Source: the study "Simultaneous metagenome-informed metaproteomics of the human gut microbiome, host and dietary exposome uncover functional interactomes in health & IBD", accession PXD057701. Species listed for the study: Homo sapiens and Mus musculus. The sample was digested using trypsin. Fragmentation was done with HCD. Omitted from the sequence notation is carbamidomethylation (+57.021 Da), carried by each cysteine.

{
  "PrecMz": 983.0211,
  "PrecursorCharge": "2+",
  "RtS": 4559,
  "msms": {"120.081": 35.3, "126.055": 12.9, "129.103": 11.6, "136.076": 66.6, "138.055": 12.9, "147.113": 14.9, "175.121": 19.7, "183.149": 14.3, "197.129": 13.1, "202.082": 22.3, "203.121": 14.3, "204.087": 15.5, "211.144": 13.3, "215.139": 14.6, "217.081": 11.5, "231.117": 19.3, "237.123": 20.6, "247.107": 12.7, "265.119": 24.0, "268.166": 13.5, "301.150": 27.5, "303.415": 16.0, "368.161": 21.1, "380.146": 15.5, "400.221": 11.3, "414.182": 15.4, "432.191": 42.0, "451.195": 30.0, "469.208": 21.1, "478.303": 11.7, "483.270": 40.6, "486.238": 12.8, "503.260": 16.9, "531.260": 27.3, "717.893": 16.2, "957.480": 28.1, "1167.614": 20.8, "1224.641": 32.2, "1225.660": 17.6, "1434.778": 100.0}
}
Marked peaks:
136.076,immonium Y
175.121,y1
183.149,internal PI-CO
197.129,internal VP
202.082,internal SN
203.121,a2
211.144,internal PI
231.117,b2
268.166,internal PIG
301.150,internal SNV
414.182,b4-H2O
432.191,b4
478.303,internal PIGPL
483.270,y4
531.260,b5
717.893,y13++
957.480,y8
1167.614,y10
1224.641,y11
1434.778,y13
Plausible peptides: {"VMSNVPIGPLPDVYPPNR": 0.90}
Modified residues: none
Chemical formula: C89H141N23O25S
Calculated monoisotopic mass: 1964.0190 Da
Precursor mass error: +4.4 ppm
Intensity explained: 62%
Cleavages seen: 8 of 17
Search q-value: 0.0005
Termini: one end was not made by the enzyme